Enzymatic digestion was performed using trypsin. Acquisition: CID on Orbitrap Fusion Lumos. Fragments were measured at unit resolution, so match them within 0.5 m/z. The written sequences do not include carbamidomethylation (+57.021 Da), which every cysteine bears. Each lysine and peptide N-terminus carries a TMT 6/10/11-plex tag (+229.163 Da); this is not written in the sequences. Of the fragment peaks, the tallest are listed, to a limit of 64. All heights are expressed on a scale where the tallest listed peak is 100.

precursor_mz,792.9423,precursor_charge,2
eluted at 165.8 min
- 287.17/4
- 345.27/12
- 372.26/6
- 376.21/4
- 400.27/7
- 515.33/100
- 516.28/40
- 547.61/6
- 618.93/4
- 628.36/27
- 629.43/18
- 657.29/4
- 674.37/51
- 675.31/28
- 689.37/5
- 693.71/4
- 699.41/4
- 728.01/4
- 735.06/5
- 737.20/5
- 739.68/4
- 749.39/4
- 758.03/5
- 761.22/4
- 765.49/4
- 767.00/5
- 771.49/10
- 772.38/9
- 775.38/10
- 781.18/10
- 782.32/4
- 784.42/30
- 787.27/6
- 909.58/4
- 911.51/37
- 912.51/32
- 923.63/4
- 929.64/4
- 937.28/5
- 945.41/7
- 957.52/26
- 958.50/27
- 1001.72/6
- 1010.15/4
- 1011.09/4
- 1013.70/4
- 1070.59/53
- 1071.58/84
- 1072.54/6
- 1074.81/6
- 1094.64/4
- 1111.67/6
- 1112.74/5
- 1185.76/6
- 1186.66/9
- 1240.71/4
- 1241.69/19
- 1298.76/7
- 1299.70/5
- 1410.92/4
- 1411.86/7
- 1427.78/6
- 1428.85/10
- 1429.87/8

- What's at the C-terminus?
  Arginine, i.e. R.

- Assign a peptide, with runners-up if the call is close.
  GIDLPADTVEGLR - 0.99

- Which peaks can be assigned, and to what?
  {"515.33": "b3", "1070.59": "y10", "674.37": "y6", "516.28": "b3 13C", "911.51": "b7", "784.42": "prec-H2O++", "675.31": "y6 13C", "628.36": "b4", "957.52": "y9", "345.27": "y3", "771.49": "y7-H2O", "400.27": "b2", "1298.76": "y12", "372.26": "a2", "1185.76": "y11", "1111.67": "b9", "1299.70": "y12 13C", "1112.74": "b9 13C", "287.17": "b1", "1240.71": "b10", "1410.92": "b12", "1094.64": "b9-NH3", "657.29": "y6-NH3"}

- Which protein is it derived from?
  Adenosine deaminase (Ada, Q920P6), residues 35 to 47.